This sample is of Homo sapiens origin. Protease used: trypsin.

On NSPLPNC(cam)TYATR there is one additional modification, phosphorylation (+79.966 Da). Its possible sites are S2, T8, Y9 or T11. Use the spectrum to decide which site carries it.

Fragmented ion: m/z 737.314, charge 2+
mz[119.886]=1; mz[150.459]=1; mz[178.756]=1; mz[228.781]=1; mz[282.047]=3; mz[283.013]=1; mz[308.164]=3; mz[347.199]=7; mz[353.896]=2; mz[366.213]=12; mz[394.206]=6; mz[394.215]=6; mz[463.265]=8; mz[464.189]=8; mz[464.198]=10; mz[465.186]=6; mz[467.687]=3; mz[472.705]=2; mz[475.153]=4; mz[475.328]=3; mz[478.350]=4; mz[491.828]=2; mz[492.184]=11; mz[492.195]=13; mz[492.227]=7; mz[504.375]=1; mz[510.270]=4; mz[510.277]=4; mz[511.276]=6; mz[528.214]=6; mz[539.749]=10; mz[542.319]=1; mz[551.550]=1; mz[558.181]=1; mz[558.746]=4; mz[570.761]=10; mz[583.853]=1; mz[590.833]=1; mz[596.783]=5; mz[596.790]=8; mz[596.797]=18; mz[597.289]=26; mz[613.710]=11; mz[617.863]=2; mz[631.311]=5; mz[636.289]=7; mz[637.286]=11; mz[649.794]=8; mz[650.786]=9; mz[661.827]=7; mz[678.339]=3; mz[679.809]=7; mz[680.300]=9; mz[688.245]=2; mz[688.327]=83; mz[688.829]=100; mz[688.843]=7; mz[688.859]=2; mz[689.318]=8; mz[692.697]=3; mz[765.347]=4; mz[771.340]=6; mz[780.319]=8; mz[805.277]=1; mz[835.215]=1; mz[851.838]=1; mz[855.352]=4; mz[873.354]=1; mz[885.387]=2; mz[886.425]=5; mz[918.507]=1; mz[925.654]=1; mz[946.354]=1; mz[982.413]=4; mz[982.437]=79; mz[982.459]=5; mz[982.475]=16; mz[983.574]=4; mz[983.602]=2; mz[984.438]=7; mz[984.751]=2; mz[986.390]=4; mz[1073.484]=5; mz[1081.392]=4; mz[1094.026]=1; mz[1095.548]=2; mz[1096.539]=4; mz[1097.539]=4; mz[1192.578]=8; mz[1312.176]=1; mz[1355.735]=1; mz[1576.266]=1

With the modification at S2, the peptide reads NS(ph)PLPNC(cam)TYATR. It is S2, and not T8, that fits b4 at 492.184, y8 at 982.437 and y10 at 1192.578. What is seen for b4 at 492.184, y8 at 982.437 and y10 at 1192.578 fits S2 and does not fit Y9. Placement on S2 fits b4 at 492.184, y8 at 982.437 and y10 at 1192.578; placement on T11 does not.

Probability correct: 99%
Fragment annotation: y3 347.199 | y4 510.270 | y6 771.340 | y7 885.387 | y8 982.437 | y10 1192.578 | y10^2 596.790 | y11^2 680.300 | b2 282.047 | b4 492.184 | y9-NH3^2 539.749 | y11-H3PO4^2 631.311 | b4-H3PO4 394.206 | b4-NH3 475.153 | b8-H2O 946.354 | a4 464.189 | precursor-H3PO4^2 688.327 | precursor-H3PO4^2 isotope 688.829